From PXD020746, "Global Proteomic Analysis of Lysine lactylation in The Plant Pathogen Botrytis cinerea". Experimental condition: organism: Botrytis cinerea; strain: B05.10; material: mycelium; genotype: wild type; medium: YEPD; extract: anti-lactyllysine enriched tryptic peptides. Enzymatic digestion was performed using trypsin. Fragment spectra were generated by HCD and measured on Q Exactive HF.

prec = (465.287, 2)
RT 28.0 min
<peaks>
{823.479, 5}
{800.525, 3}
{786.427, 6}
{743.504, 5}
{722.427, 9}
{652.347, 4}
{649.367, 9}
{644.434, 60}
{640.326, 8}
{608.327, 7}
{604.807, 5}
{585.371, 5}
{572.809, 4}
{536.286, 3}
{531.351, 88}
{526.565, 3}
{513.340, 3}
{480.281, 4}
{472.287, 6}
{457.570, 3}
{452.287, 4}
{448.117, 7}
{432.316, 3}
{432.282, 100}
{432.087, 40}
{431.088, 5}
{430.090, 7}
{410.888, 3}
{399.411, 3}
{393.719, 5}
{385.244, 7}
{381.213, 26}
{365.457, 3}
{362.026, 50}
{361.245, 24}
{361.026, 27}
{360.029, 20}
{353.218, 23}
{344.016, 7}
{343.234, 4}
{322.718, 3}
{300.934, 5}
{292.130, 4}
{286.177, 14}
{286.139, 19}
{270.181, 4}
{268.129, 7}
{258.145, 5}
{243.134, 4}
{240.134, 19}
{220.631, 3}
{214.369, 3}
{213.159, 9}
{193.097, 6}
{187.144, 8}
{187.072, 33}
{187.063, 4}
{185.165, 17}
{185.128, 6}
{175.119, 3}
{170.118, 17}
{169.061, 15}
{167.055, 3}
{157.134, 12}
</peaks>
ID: EGVLVAK(+86.04)K
Probability: 85%
Not ruled out: something unlisted (15%)
Elemental formula: C42H76N10O13 | Calculated monoisotopic mass: 928.5593 Da | Explained intensity: 54% | Bonds covered: 6 of 7 | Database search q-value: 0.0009 | Observed mass: 928.559 Da
Explained peaks: 361.245 -> y2 | 432.282 -> y3 | 531.351 -> y4 | 644.434 -> y5 | 322.718 -> y5^2 | 743.504 -> y6 | 800.525 -> y7 | 187.072 -> b2 | 286.139 -> b3 | 343.234 -> y2-H2O | 513.340 -> y4-H2O | 169.061 -> b2-H2O | 268.129 -> b3-H2O | 381.213 -> b4-H2O | 480.281 -> b5-H2O | 258.145 -> a3 | 185.165 -> internal VL-CO | 213.159 -> internal VL | 270.181 -> internal GVL | 286.177 -> internal AK(+86.04) | 385.244 -> internal VAK(+86.04)